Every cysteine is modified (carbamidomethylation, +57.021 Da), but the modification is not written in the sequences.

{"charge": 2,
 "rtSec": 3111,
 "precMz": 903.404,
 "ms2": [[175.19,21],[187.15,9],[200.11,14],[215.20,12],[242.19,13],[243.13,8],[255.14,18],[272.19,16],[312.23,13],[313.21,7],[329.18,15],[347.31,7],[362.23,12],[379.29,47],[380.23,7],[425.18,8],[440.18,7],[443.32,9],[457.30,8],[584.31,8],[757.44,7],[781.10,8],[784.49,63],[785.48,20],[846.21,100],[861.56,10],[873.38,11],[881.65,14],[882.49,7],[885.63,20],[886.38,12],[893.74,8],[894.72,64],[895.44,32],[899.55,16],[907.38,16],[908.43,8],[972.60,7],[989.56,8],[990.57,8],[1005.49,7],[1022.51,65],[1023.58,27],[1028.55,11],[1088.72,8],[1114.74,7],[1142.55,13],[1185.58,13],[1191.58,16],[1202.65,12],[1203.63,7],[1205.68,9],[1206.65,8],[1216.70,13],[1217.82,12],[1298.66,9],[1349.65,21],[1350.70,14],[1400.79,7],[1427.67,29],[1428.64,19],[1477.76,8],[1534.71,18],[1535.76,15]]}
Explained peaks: y1 175.19, y3 379.29, y6 784.49, y7 899.55, y8 1028.55, y9 1191.58, y11 1349.65, y12 1477.76, y13 1534.71, y14²⁺ 846.21, b2 272.19, b3 329.18, b4 457.30, b8 907.38, b9 1022.51, b10 1185.58, b11 1298.66, b12 1427.67, y3-NH3 362.23, b2-NH3 255.14, b3-NH3 312.23, b4-NH3 440.18, b9-NH3 1005.49, b10-H2O²⁺ 584.31, precursor-H2O²⁺ 894.72, y3 M+1 380.23, y6 M+1 785.48, b8 M+1 908.43, b9 M+1 1023.58, y11 M+1 1350.70, b12 M+1 1428.64, y13 M+1 1535.76
Candidates, best first:
- N[Deamidated]RGQGTYEDYLEGFR, 99%
Modifications: deamidation on N1
Theoretical neutral mass: 1804.8016 Da
Backbone bonds with an ion: 12 of 14
Protein match: Myosin light chain 6B (MYL6B, P14649)
Protein positions: 137-151
Protein's organism: Homo sapiens

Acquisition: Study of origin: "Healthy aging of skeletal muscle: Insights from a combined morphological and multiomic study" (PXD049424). Species: Homo sapiens. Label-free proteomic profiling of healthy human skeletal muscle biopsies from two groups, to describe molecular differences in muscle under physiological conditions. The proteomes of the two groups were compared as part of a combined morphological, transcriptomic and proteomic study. Sample conditions: material: skeletal muscle biopsy; clinical group: healthy (no neuromuscular disorder); extract: whole tissue protein lysate, tryptic digest. The sample was digested using trypsin. Instrument: Orbitrap Fusion Lumos; fragmentation: HCD. Fragment m/z values are accurate only to about 0.5.